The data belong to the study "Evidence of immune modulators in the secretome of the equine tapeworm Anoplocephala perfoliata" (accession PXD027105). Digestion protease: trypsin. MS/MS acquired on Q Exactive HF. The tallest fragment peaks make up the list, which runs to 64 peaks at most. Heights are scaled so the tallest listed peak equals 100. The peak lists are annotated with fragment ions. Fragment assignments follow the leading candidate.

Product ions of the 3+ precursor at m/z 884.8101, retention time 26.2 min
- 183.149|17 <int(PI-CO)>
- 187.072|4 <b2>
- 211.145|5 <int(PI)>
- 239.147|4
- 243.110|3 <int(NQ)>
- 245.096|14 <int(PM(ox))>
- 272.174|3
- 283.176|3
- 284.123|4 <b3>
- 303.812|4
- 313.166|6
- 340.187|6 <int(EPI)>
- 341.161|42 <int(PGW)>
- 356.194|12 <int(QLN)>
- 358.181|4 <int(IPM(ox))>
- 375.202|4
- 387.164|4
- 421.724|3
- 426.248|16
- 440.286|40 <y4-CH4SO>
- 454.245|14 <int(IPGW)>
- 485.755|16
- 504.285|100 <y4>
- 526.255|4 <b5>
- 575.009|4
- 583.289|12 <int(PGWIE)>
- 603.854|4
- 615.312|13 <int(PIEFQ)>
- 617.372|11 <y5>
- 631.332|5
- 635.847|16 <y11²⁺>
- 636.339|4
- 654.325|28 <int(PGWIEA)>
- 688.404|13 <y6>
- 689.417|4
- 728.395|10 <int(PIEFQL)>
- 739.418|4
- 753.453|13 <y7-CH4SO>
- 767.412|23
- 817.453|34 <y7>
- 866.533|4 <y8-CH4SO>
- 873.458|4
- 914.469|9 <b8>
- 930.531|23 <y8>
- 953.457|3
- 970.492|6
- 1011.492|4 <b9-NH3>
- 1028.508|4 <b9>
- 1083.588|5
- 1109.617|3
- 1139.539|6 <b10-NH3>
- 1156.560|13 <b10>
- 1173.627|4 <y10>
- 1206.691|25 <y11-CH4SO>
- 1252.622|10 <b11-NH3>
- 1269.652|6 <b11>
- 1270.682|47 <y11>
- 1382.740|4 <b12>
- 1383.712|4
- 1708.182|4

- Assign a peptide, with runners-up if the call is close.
  GEPIEFQLNQLIPGWIEAIPM(ox)LK (99%)

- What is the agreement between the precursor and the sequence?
  The deviation from the calculated m/z of 884.8084 is +1.9 ppm.

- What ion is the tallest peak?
  That peak, m/z 504.285, is y4: the last 4 residues (PMLK), charge 1+.

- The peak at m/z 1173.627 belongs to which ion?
  The peak at m/z 1173.627 is y10: the last 10 residues (GWIEAIPMLK), charge 1+.